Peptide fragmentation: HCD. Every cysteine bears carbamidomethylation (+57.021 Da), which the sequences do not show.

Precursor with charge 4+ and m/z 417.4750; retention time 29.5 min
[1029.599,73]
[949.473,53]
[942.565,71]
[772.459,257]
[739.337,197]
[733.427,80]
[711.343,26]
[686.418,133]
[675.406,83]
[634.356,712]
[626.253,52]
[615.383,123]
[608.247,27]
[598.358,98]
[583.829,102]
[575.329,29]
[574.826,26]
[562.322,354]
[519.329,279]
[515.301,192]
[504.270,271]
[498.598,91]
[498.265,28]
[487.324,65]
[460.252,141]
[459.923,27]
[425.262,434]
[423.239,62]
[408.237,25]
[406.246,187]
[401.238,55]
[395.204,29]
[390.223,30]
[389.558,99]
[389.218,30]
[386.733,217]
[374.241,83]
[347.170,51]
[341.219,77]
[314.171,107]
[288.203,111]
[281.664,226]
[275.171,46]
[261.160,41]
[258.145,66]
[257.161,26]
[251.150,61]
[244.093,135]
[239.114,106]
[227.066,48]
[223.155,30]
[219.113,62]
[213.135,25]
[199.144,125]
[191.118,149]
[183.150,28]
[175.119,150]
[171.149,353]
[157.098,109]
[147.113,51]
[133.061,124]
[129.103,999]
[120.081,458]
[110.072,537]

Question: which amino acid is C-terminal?
Arginine (R)

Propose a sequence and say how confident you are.
  GVDQTHSGLPLHHIR (prob. 0.99)

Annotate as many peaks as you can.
[(175.119, "y1"), (288.203, "y2"), (425.262, "y3"), (213.135, "y3++"), (562.322, "y4"), (281.664, "y4++"), (675.406, "y5"), (772.459, "y6"), (386.733, "y6++"), (942.565, "y8"), (1029.599, "y9"), (515.301, "y9++"), (583.829, "y10++"), (389.558, "y10+++"), (634.356, "y11++"), (423.239, "y11+++"), (504.270, "y13+++"), (157.098, "b2"), (498.265, "b14+++"), (408.237, "y3-NH3"), (574.826, "y10-H2O++"), (129.103, "a2"), (223.155, "int. LH-CO"), (239.114, "int. TH"), (244.093, "int. DQ"), (251.150, "int. LH"), (258.145, "int. SGL"), (395.204, "int. HSGL"), (110.072, "H immonium"), (575.329, "y10-H2O++ isotope")]

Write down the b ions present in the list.
b2 and b14.

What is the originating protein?
CASP8 and FADD-like apoptosis regulator (CFLAR, O15519), residues 323 to 337.

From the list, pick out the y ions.
y1, y2, y3, y4, y5, y6, y8, y9, y10, y11 and y13.